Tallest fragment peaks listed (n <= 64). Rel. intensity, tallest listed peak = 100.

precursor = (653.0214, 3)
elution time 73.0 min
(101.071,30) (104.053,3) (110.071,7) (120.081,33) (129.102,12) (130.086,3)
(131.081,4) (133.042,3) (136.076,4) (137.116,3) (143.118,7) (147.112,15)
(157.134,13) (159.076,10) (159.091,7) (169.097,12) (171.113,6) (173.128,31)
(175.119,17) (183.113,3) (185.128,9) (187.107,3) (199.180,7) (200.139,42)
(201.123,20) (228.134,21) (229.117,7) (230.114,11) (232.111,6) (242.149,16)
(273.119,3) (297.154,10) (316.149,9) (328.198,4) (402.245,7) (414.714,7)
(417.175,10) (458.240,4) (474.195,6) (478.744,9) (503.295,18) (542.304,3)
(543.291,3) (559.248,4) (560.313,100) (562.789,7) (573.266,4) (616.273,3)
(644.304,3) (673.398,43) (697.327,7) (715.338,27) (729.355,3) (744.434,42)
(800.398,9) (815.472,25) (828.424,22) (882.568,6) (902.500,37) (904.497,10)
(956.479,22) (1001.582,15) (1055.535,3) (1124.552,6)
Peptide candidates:
- VGPGFDAALQVSAAIGTNLR (high, 99%)
Calculated mass: 1956.0429 Da
Precursor error: -0.3 ppm
Explained intensity: 76%
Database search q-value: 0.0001
Protein's organism: Homo sapiens
Neutral mass: 1956.042 Da
Peak identities:
(101.071,30) [Imm-Q] (104.053,3) [unassigned] (110.071,7) [unassigned] (120.081,33) [Imm-F] (129.102,12) [a(2)] (130.086,3) [unassigned]
(131.081,4) [int(SA-CO)] (133.042,3) [unassigned] (136.076,4) [unassigned] (137.116,3) [unassigned] (143.118,7) [int(IG-CO)] (147.112,15) [unassigned]
(157.134,13) [int(AL-CO)] (159.076,10) [int(SA)] (159.091,7) [unassigned] (169.097,12) [int(VS-H2O)] (171.113,6) [int(IG)] (173.128,31) [unassigned]
(175.119,17) [y(1)] (183.113,3) [unassigned] (185.128,9) [int(AL)] (187.107,3) [int(VS)] (199.180,7) [unassigned] (200.139,42) [int(QV-CO)]
(201.123,20) [unassigned] (228.134,21) [int(QV)] (229.117,7) [unassigned] (230.114,11) [int(SAA)] (232.111,6) [unassigned] (242.149,16) [int(LQ)]
(273.119,3) [int(GTN)] (297.154,10) [unassigned] (316.149,9) [unassigned] (328.198,4) [y(6)-H2O(2+)] (402.245,7) [y(3)] (414.714,7) [unassigned]
(417.175,10) [int(PGFD)] (458.240,4) [b(5)] (474.195,6) [unassigned] (478.744,9) [unassigned] (503.295,18) [y(4)] (542.304,3) [y(5)-H2O]
(543.291,3) [y(5)-NH3] (559.248,4) [int(PGFDAA)] (560.313,100) [y(5)] (562.789,7) [unassigned] (573.266,4) [b(6)] (616.273,3) [unassigned]
(644.304,3) [b(7)] (673.398,43) [y(6)] (697.327,7) [b(8)-H2O] (715.338,27) [b(8)] (729.355,3) [unassigned] (744.434,42) [y(7)]
(800.398,9) [unassigned] (815.472,25) [y(8)] (828.424,22) [b(9)] (882.568,6) [unassigned] (902.500,37) [y(9)] (904.497,10) [unassigned]
(956.479,22) [b(10)] (1001.582,15) [y(10)] (1055.535,3) [unassigned] (1124.552,6) [unassigned]

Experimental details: Sample origin: Homo sapiens. SILAC-labelled 293T nuclear extract; pull-down with biotinylated H2A or H2AK119ub1 mononucleosomes on streptavidin beads; light and heavy eluates combined, in-gel digested; nano-LC-MS/MS on Easy nLC 1000 with Q Exactive. Cleavage enzyme: trypsin. The peptide ions were fragmented by HCD; the mass spectrometer was Q Exactive.